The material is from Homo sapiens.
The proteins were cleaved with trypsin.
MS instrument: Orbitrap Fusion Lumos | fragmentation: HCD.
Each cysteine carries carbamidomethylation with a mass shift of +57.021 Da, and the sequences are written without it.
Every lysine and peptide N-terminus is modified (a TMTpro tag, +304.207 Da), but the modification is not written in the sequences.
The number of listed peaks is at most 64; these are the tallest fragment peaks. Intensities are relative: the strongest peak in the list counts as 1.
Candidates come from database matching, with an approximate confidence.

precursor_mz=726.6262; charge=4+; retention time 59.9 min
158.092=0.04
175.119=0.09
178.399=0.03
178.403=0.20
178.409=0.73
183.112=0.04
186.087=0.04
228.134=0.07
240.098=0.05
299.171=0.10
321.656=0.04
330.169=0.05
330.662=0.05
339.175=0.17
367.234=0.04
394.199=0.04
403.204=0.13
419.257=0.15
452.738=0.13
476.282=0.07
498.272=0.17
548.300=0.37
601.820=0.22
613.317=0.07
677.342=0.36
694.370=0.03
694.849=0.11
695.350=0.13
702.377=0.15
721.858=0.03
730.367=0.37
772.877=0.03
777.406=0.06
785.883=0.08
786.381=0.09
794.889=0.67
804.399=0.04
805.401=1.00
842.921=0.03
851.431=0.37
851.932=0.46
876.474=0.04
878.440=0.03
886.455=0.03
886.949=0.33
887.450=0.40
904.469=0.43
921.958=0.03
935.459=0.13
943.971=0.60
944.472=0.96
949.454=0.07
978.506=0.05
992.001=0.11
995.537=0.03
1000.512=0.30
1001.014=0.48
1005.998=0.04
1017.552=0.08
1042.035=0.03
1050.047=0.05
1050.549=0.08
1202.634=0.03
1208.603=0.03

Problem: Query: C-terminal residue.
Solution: Arginine, i.e. R.

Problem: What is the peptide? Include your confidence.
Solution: NEEQVLNAIEAYTEHRPEITSR
Confidence: 99%

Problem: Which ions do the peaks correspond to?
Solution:
158.09 → y1-NH3
175.12 → y1
186.09 → int. NA
228.13 → int. QV
299.17 → int. LNA
419.26 → b1
476.28 → y4
498.27 → y8++
548.30 → b2
613.32 → y10++
677.34 → b3
694.85 → y11++
695.35 → y11++ M+1
702.38 → y6
721.86 → y12-NH3++
730.37 → y12++
777.41 → a4
785.88 → y13-H2O++
786.38 → y13-NH3++
794.89 → y13++
805.40 → b4
842.92 → y14-NH3++
851.43 → y14++
851.93 → y14++ M+1
876.47 → a5
878.44 → y15-NH3++
886.46 → b5-H2O
886.95 → y15++
887.45 → b5-NH3
904.47 → b5
935.46 → y16-NH3++
943.97 → y16++
944.47 → y16++ M+1
978.51 → y8-NH3
992.00 → y17-NH3++
995.54 → y8
1000.51 → y17++
1001.01 → y17++ M+1
1017.55 → b6
1050.05 → y18++
1050.55 → y18++ M+1
1202.63 → b8
1208.60 → y10-NH3

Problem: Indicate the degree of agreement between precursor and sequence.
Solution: Theory gives m/z 726.6259; the error is then +0.4 ppm.

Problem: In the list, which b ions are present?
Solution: b1, b2, b3, b4, b5, b6 and b8.

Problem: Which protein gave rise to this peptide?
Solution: Protein zer-1 homolog (ZER1, Q7Z7L7), residues 352 to 373.